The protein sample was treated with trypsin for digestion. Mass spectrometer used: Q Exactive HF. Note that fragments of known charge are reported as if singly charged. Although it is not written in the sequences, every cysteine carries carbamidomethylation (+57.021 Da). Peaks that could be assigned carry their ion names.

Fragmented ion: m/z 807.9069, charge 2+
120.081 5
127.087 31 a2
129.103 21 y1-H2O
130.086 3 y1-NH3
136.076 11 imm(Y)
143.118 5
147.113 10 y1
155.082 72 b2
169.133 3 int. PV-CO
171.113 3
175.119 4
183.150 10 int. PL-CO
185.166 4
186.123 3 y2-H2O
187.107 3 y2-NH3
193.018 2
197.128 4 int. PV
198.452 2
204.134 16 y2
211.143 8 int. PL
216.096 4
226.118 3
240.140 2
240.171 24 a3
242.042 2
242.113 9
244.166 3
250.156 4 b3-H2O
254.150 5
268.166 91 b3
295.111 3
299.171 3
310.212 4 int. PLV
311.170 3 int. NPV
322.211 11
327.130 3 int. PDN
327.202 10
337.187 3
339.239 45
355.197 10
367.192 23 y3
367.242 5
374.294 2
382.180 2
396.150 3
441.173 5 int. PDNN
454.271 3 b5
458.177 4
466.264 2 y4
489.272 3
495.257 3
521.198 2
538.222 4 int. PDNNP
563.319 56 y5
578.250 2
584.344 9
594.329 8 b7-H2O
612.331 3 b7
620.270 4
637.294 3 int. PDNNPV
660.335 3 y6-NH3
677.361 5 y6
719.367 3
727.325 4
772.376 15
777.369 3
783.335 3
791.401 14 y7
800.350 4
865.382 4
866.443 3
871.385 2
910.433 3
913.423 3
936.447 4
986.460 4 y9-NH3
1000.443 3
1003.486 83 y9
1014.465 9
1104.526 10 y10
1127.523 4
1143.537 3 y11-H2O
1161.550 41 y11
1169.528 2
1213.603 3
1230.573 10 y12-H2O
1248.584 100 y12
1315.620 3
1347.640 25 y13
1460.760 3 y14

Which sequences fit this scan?
GPLVSGTPDNNPVYGK
Probability correct: 99%
Could also be: nothing close

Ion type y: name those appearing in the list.
y1, y2, y3, y4, y5, y6, y7, y9, y10, y11, y12, y13 and y14.

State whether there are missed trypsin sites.
It has none.

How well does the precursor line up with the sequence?
A theoretical m/z of 807.9097 puts the error at -3.5 ppm.